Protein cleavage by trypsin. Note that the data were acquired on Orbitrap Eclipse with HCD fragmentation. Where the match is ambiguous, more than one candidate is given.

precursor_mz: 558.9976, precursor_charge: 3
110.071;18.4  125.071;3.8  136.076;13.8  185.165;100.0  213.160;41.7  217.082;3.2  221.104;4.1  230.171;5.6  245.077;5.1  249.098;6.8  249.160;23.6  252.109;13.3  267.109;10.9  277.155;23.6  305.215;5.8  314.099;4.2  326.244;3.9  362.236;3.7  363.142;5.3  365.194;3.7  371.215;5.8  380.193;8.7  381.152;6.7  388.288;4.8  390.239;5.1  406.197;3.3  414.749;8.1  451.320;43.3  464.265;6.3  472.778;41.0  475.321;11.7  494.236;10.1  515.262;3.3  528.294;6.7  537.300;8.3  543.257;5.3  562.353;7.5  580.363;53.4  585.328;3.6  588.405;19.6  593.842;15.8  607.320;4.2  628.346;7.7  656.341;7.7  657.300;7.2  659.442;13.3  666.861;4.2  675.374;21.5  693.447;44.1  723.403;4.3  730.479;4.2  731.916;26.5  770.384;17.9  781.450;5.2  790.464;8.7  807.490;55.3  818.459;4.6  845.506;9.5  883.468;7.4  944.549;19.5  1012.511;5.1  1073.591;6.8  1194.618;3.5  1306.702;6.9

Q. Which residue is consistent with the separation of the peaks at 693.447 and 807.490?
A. Delta = 114.043; match: asparagine (N) (residue mass 114.043).

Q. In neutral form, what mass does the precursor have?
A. Subtract 1.00728 from the m/z and multiply the result by 3: 1673.971 Da.

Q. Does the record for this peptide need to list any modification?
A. Yes, it carries a TMTpro tag on K11.

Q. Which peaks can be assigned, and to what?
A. 110.071: imm H; 136.076: imm Y; 185.165: a2; 213.160: b2; 249.098: internal-EH-H2O; 249.160: internal-LY-CO; 252.109: internal-HN; 267.109: internal-EH; 277.155: internal-LY; 305.215: tag ion; 326.244: b3; 363.142: internal-EHN-H2O; 365.194: internal-HNL; 380.193: internal-LEH; 381.152: internal-EHN; 390.239: internal-LYL; 406.197: internal-YLE; 451.320: y1; 464.265: y5-NH3++; 472.778: y5++; 494.236: internal-LEHN; 528.294: y6-H2O++; 537.300: y6++; 543.257: internal-YLEH; 562.353: y2-H2O; 580.363: y2; 585.328: y7-NH3++; 593.842: y7++; 666.861: y8-NH3++; 675.374: y8++; 693.447: y3; 723.403: y9-NH3++; 731.916: y9++; 781.450: y10++; 790.464: y4-NH3; 807.490: y4; 944.549: y5; 1073.591: y6

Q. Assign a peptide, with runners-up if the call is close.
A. LVLYLEHNLEK(tmtpro)
Estimated probability: 99%
Lower-ranked matches: none found

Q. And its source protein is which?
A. Prosaposin (Psap, Q61207), residues 448 to 458.

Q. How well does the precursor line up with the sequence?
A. By calculation the m/z is 558.9965, which means an error of +2.0 ppm.